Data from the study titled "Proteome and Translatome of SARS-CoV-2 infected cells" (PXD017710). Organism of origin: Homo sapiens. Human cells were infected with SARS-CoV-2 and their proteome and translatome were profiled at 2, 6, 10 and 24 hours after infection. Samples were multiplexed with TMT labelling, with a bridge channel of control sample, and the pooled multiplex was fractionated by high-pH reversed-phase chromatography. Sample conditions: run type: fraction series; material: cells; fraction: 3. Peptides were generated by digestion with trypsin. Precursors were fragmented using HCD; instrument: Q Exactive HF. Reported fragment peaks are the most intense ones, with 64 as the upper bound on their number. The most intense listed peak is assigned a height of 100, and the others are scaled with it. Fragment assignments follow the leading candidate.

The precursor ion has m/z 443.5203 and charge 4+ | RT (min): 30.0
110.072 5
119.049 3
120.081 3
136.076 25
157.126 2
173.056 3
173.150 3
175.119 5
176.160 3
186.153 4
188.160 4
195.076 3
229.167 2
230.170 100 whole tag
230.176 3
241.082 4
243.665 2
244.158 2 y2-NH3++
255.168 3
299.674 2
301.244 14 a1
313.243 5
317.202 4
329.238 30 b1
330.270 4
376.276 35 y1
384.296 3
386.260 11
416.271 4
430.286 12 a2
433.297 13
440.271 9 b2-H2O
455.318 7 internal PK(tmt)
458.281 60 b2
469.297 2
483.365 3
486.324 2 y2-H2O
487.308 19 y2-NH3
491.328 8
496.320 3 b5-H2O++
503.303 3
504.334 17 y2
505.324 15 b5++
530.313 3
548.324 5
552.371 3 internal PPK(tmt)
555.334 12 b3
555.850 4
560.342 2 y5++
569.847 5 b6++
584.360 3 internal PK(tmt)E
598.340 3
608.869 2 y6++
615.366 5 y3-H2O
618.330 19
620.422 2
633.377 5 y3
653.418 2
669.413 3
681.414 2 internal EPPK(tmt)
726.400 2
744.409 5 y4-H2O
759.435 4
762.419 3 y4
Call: (tmt)-VEPPK(tmt)EEQK(tmt) [99%]
Modified residues: a TMT 6/10/11-plex tag on the N-terminus, a TMT 6/10/11-plex tag on K5 and a TMT 6/10/11-plex tag on K9; Elemental formula: C71[13C]12H138N15[15N]3O23; Calculated monoisotopic mass: 1770.0496 Da; Mass error: +1.4 ppm; Species: Homo sapiens; Precursor neutral mass: 1770.052 Da; Residues whose order the peaks leave open: none